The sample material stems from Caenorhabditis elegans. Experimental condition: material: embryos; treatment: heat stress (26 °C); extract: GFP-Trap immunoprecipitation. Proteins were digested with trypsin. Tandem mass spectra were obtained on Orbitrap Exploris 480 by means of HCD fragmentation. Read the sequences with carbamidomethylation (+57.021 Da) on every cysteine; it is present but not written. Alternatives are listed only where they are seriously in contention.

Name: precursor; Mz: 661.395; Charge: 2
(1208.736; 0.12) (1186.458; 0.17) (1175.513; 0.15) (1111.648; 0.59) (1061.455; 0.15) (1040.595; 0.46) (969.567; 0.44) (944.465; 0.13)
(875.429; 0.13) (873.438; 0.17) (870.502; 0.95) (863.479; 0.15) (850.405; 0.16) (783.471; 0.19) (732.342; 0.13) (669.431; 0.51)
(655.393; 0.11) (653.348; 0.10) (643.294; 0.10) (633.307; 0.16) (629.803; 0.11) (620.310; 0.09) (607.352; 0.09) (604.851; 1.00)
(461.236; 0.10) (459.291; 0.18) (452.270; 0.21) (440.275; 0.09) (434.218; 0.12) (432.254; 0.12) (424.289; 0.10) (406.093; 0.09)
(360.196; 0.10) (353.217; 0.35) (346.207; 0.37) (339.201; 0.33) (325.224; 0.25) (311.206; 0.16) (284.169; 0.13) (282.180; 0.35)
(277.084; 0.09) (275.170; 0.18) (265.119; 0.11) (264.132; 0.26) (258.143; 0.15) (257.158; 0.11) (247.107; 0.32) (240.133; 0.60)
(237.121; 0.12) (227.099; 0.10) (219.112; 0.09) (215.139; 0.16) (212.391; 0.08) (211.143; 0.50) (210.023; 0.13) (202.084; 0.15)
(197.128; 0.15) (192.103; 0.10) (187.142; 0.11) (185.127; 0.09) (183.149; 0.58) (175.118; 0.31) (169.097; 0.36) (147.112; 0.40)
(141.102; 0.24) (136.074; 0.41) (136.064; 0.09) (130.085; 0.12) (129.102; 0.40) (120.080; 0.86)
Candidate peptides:
1) LPAAVSNPIIAQK, 99%
Mods: none | Formula: C60H104N16O17 | Calculated monoisotopic mass: 1320.7765 Da | Backbone bonds with an ion: 11 of 12 | Protein: ARC105/Med15 mediator subunit C-terminal domain-containing protein (CELE_Y75B8A.8, Q9XW73) | Precursor neutral mass: 1320.775 Da | Order not fixed by the main ion series: P8-I9
Annotated peaks: 129.102 y1-H2O; 130.085 y1-NH3; 141.102 internal-PA-CO; 147.112 y1; 169.097 internal-PA; 183.149 a2; 185.127 internal-IA; 211.143 b2; 240.133 internal-PAA; 257.158 y2-H2O; 258.143 y2-NH3; 275.170 y2; 282.180 b3; 325.224 a4; 339.201 internal-PAAV; 346.207 y3; 353.217 b4; 459.291 y4; 604.851 y12²⁺; 669.431 y6; 783.471 y7; 870.502 y8; 969.567 y9; 1040.595 y10; 1111.648 y11